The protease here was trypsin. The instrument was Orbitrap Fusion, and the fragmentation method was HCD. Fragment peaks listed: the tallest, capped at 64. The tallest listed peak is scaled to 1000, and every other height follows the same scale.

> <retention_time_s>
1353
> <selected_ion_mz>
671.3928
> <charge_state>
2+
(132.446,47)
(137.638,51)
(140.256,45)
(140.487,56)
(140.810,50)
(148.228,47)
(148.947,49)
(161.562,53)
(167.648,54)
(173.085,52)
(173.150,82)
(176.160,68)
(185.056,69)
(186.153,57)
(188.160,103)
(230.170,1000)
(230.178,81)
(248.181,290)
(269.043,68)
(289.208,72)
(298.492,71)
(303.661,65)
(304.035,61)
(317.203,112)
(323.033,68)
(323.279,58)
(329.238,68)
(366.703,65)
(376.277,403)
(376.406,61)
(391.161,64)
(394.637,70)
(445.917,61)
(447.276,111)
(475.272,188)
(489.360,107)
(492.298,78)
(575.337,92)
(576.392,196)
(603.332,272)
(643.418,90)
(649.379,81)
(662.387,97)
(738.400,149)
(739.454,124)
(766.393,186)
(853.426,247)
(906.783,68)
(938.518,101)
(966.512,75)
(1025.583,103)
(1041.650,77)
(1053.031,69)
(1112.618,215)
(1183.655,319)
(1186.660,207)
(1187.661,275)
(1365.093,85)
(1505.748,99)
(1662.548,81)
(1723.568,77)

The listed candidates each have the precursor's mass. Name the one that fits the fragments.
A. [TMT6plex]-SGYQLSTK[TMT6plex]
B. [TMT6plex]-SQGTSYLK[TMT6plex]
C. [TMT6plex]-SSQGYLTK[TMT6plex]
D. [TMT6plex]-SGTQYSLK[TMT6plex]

D - [TMT6plex]-SGTQYSLK[TMT6plex].

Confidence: 99%
Explained peaks:
y1	376.277
y2	489.360
y3	576.392
y4	739.454
y7	1025.583
b1	317.203
b3	475.272
b4	603.332
b5	766.393
b6	853.426
b7	966.512
a1	289.208
a3	447.276
a4	575.337
a5	738.400
a7	938.518
p-H2O²⁺	662.387
intact tag	230.170